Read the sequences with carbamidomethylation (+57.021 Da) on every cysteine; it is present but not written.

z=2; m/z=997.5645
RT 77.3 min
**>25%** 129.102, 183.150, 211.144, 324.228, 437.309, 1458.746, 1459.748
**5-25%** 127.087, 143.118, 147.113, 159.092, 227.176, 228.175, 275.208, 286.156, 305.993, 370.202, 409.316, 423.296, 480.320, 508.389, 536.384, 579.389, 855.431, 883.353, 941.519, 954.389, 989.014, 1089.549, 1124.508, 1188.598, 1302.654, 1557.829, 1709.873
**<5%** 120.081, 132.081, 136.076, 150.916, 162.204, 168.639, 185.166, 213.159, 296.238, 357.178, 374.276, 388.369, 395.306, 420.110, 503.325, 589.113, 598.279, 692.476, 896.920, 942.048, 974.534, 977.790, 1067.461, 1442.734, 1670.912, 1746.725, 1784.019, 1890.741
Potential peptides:
* IPLIVGVNVDDENLEVKK | very high
Calculated monoisotopic mass: 1993.1096 Da | Precursor mass error: +2.5 ppm | Intensity explained: 73% | Cleavages seen: 12 of 17 | Source protein: Trans-4-hydroxy-L-proline dehydratase activating enzyme (pflE, A0A069AMK2) | Species: Clostridioides difficile | Neutral mass: 1993.114 Da
Peak annotations:
  324.228 b3
  211.144 b2
  1459.748 y13+i
  437.309 b4
  1458.746 y13
  129.102 y1-H2O
  183.150 a2
  1557.829 y14
  423.296 int. PLIV
  409.316 a4
  1302.654 y11
  147.113 y1
  275.208 y2
  1089.549 y9
  480.320 int. PLIVG
  579.389 int. PLIVGV
  508.389 a5
  227.176 int. LI
  1188.598 y10
  536.384 b5
  503.325 y4
  185.166 int. IV-CO
  1670.912 y15
  974.534 y8
  213.159 int. IV
  296.238 a3
  692.476 b7
  357.178 int. ENL
  374.276 y3

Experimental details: The sample originates from Clostridioides difficile 630. Recorded for this sample: strain: 630; material: spores; extract: total spore proteins, urea 8 M. enzyme=trypsin. Instrument = Q Exactive HF; fragmentation = HCD.